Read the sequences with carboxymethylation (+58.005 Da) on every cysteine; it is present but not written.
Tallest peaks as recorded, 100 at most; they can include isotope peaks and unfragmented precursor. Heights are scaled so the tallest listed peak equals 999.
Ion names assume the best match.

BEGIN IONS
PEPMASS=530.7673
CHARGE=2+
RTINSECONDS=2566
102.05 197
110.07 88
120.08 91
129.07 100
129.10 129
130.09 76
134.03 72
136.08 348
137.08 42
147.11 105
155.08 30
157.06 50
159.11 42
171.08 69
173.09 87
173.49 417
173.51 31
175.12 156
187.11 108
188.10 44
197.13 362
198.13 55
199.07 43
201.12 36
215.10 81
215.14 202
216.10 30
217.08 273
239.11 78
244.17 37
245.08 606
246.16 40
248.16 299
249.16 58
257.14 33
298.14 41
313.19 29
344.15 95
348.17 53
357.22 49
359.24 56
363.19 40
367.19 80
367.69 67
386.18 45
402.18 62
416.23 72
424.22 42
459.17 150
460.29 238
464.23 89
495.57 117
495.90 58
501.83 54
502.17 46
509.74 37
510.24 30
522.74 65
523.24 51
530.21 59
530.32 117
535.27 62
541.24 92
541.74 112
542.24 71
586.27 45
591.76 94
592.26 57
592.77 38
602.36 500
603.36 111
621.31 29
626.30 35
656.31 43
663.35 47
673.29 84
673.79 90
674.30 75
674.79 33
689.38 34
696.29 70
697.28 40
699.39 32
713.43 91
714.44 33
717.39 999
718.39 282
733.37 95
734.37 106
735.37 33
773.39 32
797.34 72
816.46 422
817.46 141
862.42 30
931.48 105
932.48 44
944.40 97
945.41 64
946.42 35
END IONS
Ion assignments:
175.12 → y1
602.36 → y5
717.39 → y6
816.46 → y7
931.48 → y8
245.08 → b2
344.15 → b3
459.17 → b4
102.05 → a1
217.08 → a2
603.36 → y5 iso1
718.39 → y6 iso1
817.46 → y7 iso1
932.48 → y8 iso1
Best hit: EDVDEGKIR, probability 95%
Mods: none
Mass error: +0.4 ppm
Explained intensity: 38%
Bond coverage: 5 of 8
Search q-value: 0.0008
Precursor neutral mass: 1059.520 Da
Residues the ladder does not order: E5-I8

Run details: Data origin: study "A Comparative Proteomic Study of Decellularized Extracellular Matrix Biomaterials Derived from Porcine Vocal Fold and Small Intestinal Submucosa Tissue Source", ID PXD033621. This one is from Sus scrofa. Recorded for this sample: material: vocal fold; treatment: decellularized. The protease used was trypsin. Instrument of acquisition: Orbitrap Fusion.